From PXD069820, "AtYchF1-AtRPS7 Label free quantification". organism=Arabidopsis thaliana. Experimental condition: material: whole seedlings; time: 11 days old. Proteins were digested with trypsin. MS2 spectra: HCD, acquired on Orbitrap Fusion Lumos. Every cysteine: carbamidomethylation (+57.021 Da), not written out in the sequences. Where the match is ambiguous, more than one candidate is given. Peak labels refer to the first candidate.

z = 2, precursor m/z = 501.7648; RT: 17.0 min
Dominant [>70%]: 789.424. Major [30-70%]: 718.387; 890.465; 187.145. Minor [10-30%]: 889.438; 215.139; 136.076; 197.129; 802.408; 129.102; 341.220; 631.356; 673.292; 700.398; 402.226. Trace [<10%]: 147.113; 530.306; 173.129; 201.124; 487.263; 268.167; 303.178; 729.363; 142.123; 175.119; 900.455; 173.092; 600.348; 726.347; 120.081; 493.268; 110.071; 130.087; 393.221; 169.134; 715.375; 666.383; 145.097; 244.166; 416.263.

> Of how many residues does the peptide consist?
Residues: 9.

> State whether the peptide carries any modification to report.
Negative.

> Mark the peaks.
{"a(2)": 173.129, "y(1)": 175.119, "b(2)": 201.124, "y(4)": 487.263, "y(5)": 600.348, "y(6)": 715.375, "y(7)": 802.408, "y(8)": 889.438}

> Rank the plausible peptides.
ISSDLTNPR
Probability correct: 99%
Close rivals: -

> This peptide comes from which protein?
Bifunctional dTDP-4-dehydrorhamnose 3,5-epimerase/dTDP-4-dehydrorhamnose reductase (NRS/ER, Q9LQ04), residues 170 to 178; it is shared, with other genes numbering 2.